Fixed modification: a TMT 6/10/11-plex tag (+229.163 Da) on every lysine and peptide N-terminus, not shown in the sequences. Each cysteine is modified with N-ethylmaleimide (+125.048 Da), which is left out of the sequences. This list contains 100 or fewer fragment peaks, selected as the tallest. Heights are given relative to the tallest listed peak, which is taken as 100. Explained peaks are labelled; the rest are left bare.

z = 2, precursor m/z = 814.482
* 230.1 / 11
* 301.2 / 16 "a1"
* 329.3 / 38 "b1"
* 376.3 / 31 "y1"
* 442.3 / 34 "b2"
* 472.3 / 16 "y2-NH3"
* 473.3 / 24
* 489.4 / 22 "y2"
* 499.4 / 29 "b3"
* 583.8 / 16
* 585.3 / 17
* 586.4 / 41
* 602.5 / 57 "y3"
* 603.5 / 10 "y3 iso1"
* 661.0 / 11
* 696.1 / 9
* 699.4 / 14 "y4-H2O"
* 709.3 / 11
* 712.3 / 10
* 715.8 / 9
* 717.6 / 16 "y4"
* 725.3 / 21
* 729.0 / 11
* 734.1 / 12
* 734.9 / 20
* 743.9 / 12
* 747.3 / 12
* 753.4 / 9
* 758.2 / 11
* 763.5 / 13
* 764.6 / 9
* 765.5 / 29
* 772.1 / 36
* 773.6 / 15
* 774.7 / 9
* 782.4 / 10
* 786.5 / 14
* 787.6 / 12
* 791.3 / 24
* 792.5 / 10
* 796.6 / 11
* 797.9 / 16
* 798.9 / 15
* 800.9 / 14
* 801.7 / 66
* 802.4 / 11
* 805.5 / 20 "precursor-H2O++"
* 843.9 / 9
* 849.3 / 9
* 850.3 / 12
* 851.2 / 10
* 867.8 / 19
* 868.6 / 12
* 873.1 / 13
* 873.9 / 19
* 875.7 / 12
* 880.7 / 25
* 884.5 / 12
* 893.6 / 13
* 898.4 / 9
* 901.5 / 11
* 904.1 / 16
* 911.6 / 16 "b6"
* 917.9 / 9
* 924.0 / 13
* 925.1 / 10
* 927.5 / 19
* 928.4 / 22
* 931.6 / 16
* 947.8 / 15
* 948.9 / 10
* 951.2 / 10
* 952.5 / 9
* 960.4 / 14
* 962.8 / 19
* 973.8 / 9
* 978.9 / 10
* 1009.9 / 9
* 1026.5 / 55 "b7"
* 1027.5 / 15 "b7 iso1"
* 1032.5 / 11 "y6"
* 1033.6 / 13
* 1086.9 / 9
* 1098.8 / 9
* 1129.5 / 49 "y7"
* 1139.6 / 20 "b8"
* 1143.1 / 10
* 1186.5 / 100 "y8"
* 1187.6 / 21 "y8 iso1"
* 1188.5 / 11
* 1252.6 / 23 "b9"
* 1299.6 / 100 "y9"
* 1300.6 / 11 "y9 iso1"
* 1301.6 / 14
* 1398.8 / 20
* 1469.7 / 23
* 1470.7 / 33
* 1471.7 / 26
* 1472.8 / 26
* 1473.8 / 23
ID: VLGPCSDILK - 99%
PTMs: only the fixed ones
Chemical formula: C68[13C]8H128N14[15N]2O20S
Calculated mass: 1626.9421 Da
Share of listed intensity explained: 38%
Backbone bonds with an ion: 8 of 9
Protein: cAMP-dependent protein kinase type I-alpha regulatory subunit (Prkar1a, Q9DBC7)
Location: 358-367
Organism: Mus musculus

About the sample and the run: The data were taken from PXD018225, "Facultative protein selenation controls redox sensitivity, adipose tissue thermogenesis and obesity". The sample analysed here came from Mus musculus. The peptides result from digestion with trypsin. Instrument: LTQ Orbitrap Velos; fragmentation: CID. The fragment scans are low resolution (about ±0.5 m/z).